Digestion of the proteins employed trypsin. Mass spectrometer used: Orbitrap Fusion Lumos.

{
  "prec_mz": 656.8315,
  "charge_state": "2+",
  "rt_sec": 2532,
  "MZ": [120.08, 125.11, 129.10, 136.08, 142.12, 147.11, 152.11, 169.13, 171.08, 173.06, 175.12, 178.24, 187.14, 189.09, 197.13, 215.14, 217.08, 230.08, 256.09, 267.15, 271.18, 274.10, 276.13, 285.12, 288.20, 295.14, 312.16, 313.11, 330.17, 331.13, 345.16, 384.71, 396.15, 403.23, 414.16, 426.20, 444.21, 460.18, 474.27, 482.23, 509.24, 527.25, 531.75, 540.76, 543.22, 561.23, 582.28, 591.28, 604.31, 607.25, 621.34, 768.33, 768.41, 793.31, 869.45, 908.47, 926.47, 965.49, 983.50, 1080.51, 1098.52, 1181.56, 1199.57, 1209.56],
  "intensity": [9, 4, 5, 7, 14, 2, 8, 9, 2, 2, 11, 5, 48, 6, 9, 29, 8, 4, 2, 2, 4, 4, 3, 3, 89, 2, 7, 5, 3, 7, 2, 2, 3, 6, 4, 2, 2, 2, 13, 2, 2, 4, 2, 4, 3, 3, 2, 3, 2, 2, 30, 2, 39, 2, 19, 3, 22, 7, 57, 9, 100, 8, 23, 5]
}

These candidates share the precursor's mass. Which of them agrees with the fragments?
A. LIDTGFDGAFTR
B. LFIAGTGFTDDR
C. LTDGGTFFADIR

Candidate C.

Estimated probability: 0.99
What each peak is:
m/z 1098.52: y(10)
m/z 288.20: y(2)
m/z 983.50: y(9)
m/z 187.14: a(2)
m/z 768.41: y(6)
m/z 621.34: y(5)
m/z 215.14: b(2)
m/z 1199.57: y(11)
m/z 926.47: y(8)
m/z 869.45: y(7)
m/z 474.27: y(4)
m/z 175.12: y(1)
m/z 197.13: b(2)-H2O
m/z 120.08: immonium F
m/z 1080.51: y(10)-H2O
m/z 217.08: TD internal
m/z 1181.56: y(11)-H2O
m/z 312.16: b(3)-H2O
m/z 331.13: TDGG internal
m/z 965.49: y(9)-H2O
m/z 403.23: y(3)
m/z 189.09: TD-CO internal
m/z 230.08: DGG internal
m/z 274.10: TDG internal
m/z 527.25: b(6)-H2O
m/z 540.76: y(10)-H2O 2+
m/z 271.18: y(2)-NH3
m/z 591.28: y(11)-H2O 2+
m/z 330.17: b(3)
m/z 908.47: y(8)-H2O
m/z 426.20: b(5)-H2O
m/z 444.21: b(5)
m/z 267.15: FF-CO internal
m/z 173.06: DG internal
m/z 295.14: FF internal
m/z 384.71: y(6) 2+
m/z 256.09: TDG-H2O internal
m/z 604.31: y(5)-NH3